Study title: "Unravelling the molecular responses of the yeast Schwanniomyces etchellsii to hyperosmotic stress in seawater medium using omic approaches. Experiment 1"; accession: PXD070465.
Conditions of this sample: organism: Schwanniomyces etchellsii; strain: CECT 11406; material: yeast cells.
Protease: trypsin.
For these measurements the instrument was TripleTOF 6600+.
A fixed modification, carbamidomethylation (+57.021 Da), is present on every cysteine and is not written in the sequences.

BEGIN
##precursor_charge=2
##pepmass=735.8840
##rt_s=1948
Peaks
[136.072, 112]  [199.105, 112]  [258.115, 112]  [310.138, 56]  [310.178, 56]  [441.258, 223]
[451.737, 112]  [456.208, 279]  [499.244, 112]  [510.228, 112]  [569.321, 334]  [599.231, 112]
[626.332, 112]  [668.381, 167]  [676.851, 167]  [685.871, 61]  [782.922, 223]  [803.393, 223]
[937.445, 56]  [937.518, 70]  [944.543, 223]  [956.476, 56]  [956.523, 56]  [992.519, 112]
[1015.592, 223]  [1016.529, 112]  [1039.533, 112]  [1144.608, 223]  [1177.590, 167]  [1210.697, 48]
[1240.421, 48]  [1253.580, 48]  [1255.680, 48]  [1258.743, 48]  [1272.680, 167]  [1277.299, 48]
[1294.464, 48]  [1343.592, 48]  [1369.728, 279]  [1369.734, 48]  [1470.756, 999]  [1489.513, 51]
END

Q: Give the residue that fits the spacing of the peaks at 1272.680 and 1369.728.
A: The difference is 97.048, which corresponds to proline (P), residue mass 97.053.

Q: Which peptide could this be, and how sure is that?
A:
  TPQEAYLVQFFK (prob. 99%)

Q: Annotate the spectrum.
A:
199.105 b2
310.138 b3-NH3
441.258 y3
456.208 b4
510.228 b5-NH3
569.321 y4
668.381 y5
676.851 y11-NH3 2+
803.393 b7
944.543 y7
1144.608 y9
1177.590 b10
1272.680 y10
1369.728 y11